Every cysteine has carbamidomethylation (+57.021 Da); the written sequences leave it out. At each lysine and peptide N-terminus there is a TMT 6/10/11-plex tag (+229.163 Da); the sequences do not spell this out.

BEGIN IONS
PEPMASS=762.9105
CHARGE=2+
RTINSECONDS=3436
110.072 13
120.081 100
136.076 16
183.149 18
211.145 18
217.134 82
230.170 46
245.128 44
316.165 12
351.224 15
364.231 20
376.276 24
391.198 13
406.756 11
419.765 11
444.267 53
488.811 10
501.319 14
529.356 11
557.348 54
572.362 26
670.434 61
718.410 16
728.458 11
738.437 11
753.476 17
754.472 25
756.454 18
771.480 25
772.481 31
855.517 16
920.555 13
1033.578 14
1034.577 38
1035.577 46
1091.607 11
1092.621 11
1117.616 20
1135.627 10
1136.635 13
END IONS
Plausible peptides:
  VDLITFDTPFAG [99%]
Modifications: only the fixed ones
Molecular formula: C69[13C]4H110N13[15N]O21
Theoretical neutral mass: 1523.8075 Da
Intensity explained: 40%
Bonds covered: 6 of 11
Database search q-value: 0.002
From protein: Biotinidase (BTD, P43251)
Position in protein: 227-238
Neutral mass: 1523.806 Da
Residues whose order the peaks leave open: V1-D2, F6-D7, P9-G12
Peak identities: 120.081 [imm F]; 230.170 [whole tag]; 316.165 [int PFA]; 391.198 [y_4]; 444.267 [b_2]; 529.356 [a_3]; 557.348 [b_3]; 670.434 [b_4]; 753.476 [b_5-H2O]; 771.480 [b_5]; 1033.578 [b_7]

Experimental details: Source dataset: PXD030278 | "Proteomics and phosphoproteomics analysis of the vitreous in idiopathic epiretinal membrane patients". The origin of the sample is Homo sapiens. Proteins were subjected to digestion with trypsin. The measurements used Orbitrap Exploris 480 as the mass spectrometer and HCD for fragmentation.